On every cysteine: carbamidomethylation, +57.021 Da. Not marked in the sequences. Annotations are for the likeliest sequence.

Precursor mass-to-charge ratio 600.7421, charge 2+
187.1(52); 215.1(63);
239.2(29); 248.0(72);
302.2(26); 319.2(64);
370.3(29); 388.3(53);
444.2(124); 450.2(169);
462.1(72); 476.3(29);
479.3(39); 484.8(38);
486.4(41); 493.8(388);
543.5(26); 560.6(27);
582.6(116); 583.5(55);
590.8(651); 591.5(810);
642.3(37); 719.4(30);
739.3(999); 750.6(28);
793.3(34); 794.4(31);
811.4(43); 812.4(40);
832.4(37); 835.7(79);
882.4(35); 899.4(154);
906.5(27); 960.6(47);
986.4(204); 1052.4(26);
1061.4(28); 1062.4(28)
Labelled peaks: y(3) +GSR 319.2, y(4) +C 479.3, y(5) +Y 642.3, y(6) +P 739.3, y(6)²⁺ 370.3, y(7) +C 899.4, y(7)²⁺ 450.2, y(8) +S 986.4, y(8)²⁺ 493.8, y(9)²⁺ +V 543.5, b(2) +DV 215.1, b(4)-H2O 444.2, a(2) 187.1, prec-H2O²⁺ 591.5
Proposed sequence: DVSCPYCGSR - confident, 99%
Modified residues: only the fixed ones; Formula: C47H73N15O18S2; Calculated mass: 1199.4699 Da; Precursor mass error: -0.2 ppm; Backbone bonds with an ion: 7 of 9; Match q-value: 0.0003

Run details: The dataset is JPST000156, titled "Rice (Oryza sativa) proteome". The sample derives from Oryza sativa. Recorded for this sample: material: undifferentiated cultured cells; extract: tryptic digest. Enzymatic digestion was performed using trypsin. MS/MS acquired on LTQ Orbitrap. Fragments were measured at unit resolution, so match them within 0.5 m/z.